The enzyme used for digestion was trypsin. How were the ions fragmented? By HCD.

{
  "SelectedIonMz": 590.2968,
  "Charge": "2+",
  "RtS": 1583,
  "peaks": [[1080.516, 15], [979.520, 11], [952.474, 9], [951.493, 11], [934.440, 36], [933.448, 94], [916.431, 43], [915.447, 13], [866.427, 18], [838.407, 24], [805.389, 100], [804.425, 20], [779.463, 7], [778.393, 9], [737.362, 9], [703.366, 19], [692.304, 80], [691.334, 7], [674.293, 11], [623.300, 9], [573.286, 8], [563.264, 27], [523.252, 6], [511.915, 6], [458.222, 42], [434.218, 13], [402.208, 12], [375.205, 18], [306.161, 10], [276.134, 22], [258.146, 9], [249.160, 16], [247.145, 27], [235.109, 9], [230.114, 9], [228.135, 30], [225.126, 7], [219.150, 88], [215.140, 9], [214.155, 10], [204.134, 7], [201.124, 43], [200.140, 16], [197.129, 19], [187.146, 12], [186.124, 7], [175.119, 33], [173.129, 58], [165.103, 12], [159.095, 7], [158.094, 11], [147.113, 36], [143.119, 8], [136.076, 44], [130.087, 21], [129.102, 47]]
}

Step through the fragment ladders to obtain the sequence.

Precursor: m/z 590.2968; charge: 2+; neutral mass: 1178.579 Da.

We read the y series from the C-terminus, starting from water plus a proton (19.018):
y1 175.119: +156.101 = R
y2 306.161: +131.042 = M
y3 434.218: +128.057 = Q
y4 563.264: +129.046 = E
y5 692.304: +129.040 = E
y6 805.389: +113.085 = L/I
y7 933.448: +128.059 = Q
y8 1080.516: +147.068 = F
From the final y ion to the whole peptide (MH+): 99.07 = V

Take a proton (1.007) as the start and read the b series from the N-terminus:
b2 247.145: +246.138 = a gap, perhaps F + V
b3 375.205: +128.060 = Q

VFQIEEQMR matches; calculated mass 1178.575 Da. Caveat: nothing in these steps tells L from I.

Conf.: 99%
Peak assignments:
y1-NH3	158.094
y1	175.119
a2	219.150
b2	247.145
int FQ	276.134
y2	306.161
b3	375.205
y3	434.218
y7-H2O²⁺	458.222
y4	563.264
y5-H2O	674.293
y5	692.304
y6	805.389
y7-H2O	915.447
y7-NH3	916.431
y7	933.448
y8	1080.516